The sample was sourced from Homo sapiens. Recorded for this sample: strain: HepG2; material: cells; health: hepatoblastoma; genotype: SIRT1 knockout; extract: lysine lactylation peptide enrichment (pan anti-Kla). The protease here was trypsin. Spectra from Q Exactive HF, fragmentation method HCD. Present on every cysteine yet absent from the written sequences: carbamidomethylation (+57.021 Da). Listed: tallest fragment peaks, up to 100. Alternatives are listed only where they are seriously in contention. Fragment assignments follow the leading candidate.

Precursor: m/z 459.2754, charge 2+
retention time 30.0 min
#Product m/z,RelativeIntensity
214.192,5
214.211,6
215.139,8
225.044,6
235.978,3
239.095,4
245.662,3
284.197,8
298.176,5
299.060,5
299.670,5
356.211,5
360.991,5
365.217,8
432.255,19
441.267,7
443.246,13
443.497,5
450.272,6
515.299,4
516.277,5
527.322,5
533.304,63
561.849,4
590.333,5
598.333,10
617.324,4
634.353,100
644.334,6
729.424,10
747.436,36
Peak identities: 432.255 is y3 +GK[Lactyl]R; 533.304 is y4 +T; 634.353 is y5 +T; 747.436 is y6 +L; 284.197 is b3 +GLL; 516.277 is y4-NH3; 617.324 is y5-NH3; 729.424 is y6-H2O; 365.217 is y6-H2O^2; 450.272 is prec-H2O^2; 215.139 is int(LT)
Possible sequences:
- GLLTTGK[Lactyl]R [90%]
Mods: lactylation on K7; Precursor mass error: +2.3 ppm; Intensity explained: 70%; Bonds covered: 4 of 7; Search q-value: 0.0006; Taxon: Homo sapiens; Observed mass: 916.536 Da